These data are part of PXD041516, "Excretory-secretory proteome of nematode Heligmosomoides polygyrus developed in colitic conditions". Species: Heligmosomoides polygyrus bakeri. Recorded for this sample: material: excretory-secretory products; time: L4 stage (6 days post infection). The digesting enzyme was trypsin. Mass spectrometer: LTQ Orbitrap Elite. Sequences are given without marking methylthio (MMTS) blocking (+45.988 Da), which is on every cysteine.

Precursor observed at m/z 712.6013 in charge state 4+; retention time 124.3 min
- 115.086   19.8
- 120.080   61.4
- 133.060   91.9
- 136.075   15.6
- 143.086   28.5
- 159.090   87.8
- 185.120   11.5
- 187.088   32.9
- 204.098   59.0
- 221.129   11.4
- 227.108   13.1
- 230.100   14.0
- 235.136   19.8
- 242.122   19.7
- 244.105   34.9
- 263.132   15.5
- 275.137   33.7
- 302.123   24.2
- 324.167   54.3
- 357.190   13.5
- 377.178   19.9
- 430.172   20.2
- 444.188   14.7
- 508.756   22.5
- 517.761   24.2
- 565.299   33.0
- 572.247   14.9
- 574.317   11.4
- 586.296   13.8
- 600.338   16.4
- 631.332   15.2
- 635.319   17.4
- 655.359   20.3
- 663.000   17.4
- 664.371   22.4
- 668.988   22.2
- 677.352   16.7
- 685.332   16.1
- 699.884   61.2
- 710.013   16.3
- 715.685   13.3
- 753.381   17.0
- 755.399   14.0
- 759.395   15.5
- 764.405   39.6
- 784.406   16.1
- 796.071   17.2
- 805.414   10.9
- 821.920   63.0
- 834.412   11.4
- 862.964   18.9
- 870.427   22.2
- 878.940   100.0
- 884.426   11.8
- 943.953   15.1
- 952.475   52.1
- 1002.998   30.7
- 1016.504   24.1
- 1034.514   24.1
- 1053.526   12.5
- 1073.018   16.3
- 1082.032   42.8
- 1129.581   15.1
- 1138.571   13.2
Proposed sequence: AAWDQLGTTFNDEAQQQLAKHGLPHA, almost certain, 99%
Elemental formula: C125H187N37O40
Precursor mass error: +0.9 ppm
Intensity explained: 51%
Cleavages seen: 14 of 25
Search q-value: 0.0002
Order not fixed by the main ion series: A1-D4, Q16-K20, H21-L23, P24-A26
Assignments: a2+ at 115.086; imm(F) at 120.080; imm(W) at 159.090; y3+ at 324.167; internal WDQ at 430.172; b4+ at 444.188; b5+ at 572.247; y16+++ at 586.296; y11++ at 600.338; y6+ at 631.332; y17+++ at 635.319; y12++ at 664.371; b6+ at 685.332; y13++ at 699.884; y14-H2O++ at 755.399; y14++ at 764.405; y15++ at 821.920; y16-NH3++ at 870.427; y16++ at 878.940; y17-NH3++ at 943.953; y17++ at 952.475; y18++ at 1002.998; y19++ at 1053.526; y20-H2O++ at 1073.018; y20++ at 1082.032; y21++ at 1138.571